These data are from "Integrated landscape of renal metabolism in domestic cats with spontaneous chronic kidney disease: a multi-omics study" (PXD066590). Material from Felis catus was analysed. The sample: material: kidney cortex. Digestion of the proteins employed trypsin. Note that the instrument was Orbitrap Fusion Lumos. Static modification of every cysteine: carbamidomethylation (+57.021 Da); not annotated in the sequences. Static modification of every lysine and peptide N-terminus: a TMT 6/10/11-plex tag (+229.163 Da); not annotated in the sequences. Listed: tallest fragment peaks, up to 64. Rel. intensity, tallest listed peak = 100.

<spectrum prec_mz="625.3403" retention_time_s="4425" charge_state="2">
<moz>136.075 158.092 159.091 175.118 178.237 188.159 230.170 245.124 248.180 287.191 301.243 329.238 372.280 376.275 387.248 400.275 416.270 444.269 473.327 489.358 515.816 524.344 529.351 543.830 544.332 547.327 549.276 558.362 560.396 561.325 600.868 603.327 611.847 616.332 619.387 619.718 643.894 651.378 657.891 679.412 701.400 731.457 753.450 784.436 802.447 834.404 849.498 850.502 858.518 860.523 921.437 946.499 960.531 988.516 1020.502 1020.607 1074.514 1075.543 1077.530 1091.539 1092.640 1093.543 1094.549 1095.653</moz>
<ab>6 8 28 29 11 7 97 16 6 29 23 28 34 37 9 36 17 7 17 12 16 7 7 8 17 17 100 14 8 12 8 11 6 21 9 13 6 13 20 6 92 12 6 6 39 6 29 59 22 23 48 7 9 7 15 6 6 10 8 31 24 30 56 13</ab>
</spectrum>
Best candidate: VSLGDTWSR
ID confidence: 0.99
Close rivals: none in contention
Mods: only the fixed ones; Elemental formula: C52[13C]4H89N14[15N]O17; Calculated mass: 1248.6665 Da; Bonds covered: 7 of 8; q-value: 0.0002; Protein: Acyl-coenzyme A oxidase (ACOX2, A0ABI7YSE2)
Fragment ions:
158.092: y1-17
159.091: immonium W
175.118: y1
230.170: tag ion
245.124: y2-17
301.243: a1
329.238: b1
416.270: b2
529.351: b3
549.276: y4
616.332: parent-18(2+)
701.400: b5
784.436: b6-18
802.447: b6
834.404: y7
921.437: y8
960.531: a7
988.516: b7